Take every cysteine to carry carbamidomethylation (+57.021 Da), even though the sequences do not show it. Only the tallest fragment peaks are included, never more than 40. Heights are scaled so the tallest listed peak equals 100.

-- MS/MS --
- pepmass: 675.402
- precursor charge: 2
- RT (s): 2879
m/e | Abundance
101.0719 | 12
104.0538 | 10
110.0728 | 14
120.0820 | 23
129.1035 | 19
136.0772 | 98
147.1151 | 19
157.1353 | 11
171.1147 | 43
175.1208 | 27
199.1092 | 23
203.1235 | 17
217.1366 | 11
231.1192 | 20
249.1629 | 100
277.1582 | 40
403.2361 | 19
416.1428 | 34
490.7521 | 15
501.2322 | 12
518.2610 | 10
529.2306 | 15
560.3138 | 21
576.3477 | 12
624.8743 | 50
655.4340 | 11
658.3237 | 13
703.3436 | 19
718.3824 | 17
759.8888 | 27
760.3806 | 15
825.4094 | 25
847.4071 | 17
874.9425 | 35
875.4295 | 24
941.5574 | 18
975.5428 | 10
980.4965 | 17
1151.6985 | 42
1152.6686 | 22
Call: TPPLGQTPQLGLK
Est. probability: 65%
Alternative assignments: another sequence or form, 35%
Precursor neutral mass: 1348.789 Da
Labelled peaks: 101.07: immonium Q | 129.10: y1-H2O | 147.12: y1 | 171.11: a2 | 199.11: b2 | 576.35: y11++ | 624.87: y12++ | 655.43: y6 | 941.56: y9 | 1151.70: y11

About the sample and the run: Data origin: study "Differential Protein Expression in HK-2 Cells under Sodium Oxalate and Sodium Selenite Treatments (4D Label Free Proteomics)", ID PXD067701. The biological material was derived from Homo sapiens. Sample details: strain: HK-2; material: cells. Proteolytic enzyme: trypsin. Instrument = Q Exactive; fragmentation = HCD.